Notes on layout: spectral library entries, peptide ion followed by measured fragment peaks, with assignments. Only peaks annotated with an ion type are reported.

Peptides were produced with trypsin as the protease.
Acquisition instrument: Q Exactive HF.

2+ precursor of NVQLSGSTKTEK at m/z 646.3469
129.102 = 597 = y1-H2O
130.086 = 105 = y1-NH3
147.112 = 168 = y1
186.124 = 999 = a2
201.123 = 81 = LS internal
214.118 = 252 = b2
214.154 = 100 = QL-CO internal
228.133 = 79 = VQ internal
230.149 = 79 = TK internal
242.151 = 69 = QL internal
258.144 = 57 = y2-H2O
276.155 = 70 = y2
324.161 = 56 = b3-H2O
325.149 = 65 = b3-NH3
342.176 = 254 = b3
377.205 = 94 = y3
505.293 = 58 = y4
531.275 = 71 = y10-NH3 2+
693.369 = 63 = y6
750.394 = 155 = y7
837.434 = 388 = y8
950.509 = 230 = y9
1061.544 = 104 = y10-NH3
Posterior probability: 0.99

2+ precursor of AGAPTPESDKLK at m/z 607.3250
129.066 = 281 = b2
129.102 = 999 = y1-H2O
130.086 = 139 = y1-NH3
147.113 = 172 = y1
226.118 = 130 = GAP internal
388.293 = 126 = y3
429.160 = 178 = PESD internal
557.257 = 116 = PESDK internal
590.354 = 146 = y5
670.341 = 125 = PESDKL internal
719.396 = 110 = y6
798.437 = 110 = y7-H2O
816.445 = 843 = y7
917.500 = 115 = y8
1014.544 = 156 = y9
Posterior probability: 0.99

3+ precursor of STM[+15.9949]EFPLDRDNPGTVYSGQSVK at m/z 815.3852
120.081 = 302 = imm. F
129.103 = 999 = y1-H2O
130.086 = 191 = y1-NH3
136.076 = 793 = imm. Y
147.113 = 457 = y1
161.091 = 145 = a2
171.077 = 101 = b2-H2O
189.087 = 122 = b2
238.118 = 158 = PGT-H2O internal
246.182 = 193 = y2
256.130 = 119 = PGT internal
318.111 = 224 = b3-H2O
333.214 = 433 = y3
336.121 = 164 = b3
378.131 = 99 = TM[+15.9949]E internal
401.165 = 130 = b4-CH4SO
424.154 = 371 = M[+15.9949]EF internal
444.242 = 109 = y4-NH3
465.165 = 320 = b4
518.292 = 170 = y5
597.300 = 222 = PLDRD internal
605.330 = 453 = y6
711.339 = 359 = PLDRDN internal
768.390 = 649 = y7
867.454 = 233 = y8
916.958 = 310 = y17 2+
1025.534 = 192 = y10
1122.573 = 179 = y11
1258.563 = 145 = b11-CH4SO
Posterior probability: 0.99

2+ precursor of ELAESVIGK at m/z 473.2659
129.102 = 999 = y1-H2O
130.086 = 144 = y1-NH3
147.113 = 215 = y1
186.124 = 107 = y2-H2O
187.108 = 119 = y2-NH3
204.134 = 467 = y2
215.139 = 397 = a2
225.123 = 70 = b2-H2O
243.133 = 48 = b2
270.109 = 114 = AES-H2O internal
288.120 = 70 = AES internal
296.160 = 72 = b3-H2O
317.220 = 303 = y3
503.318 = 172 = y5
632.366 = 89 = y6
703.393 = 117 = y7
Posterior probability: 0.99